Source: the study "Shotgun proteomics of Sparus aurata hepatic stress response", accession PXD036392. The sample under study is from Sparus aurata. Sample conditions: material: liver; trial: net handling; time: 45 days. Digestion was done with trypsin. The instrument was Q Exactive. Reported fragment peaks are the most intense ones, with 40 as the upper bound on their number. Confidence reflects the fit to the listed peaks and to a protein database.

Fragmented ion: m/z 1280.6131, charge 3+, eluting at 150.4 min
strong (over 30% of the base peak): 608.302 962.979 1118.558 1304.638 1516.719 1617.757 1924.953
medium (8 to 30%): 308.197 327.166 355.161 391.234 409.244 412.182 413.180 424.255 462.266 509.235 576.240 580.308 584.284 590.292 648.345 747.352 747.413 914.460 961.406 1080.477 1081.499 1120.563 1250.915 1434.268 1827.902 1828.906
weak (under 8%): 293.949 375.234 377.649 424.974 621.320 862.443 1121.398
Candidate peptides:
  SN(-17.03)GLGPVMSGNTAYPVINC(+57.02)PPLTPDWGAQDVWSSLR	35%
  none of these	65%
Neutral mass: 3838.817 Da
Peak assignments: 308.197 int PPL, 327.166 a4+, 355.161 b4+, 375.234 y3+, 409.244 int PPLT, 412.182 b5+, 424.255 int PVIN, 462.266 y4+, 509.235 b6+, 580.308 a7+, 584.284 int PVINC(+57.02), 590.292 b7-H2O+, 608.302 b7+, 621.320 int PPLTPD, 648.345 y5+, 747.413 y6+, 862.443 y7+, 914.460 y16++, 962.979 y17++, 1080.477 b12-H2O+, 1118.558 y10+, 1304.638 y11+, 1516.719 y13+, 1617.757 y14+, 1827.902 y16+, 1828.906 y16+ iso1, 1924.953 y17+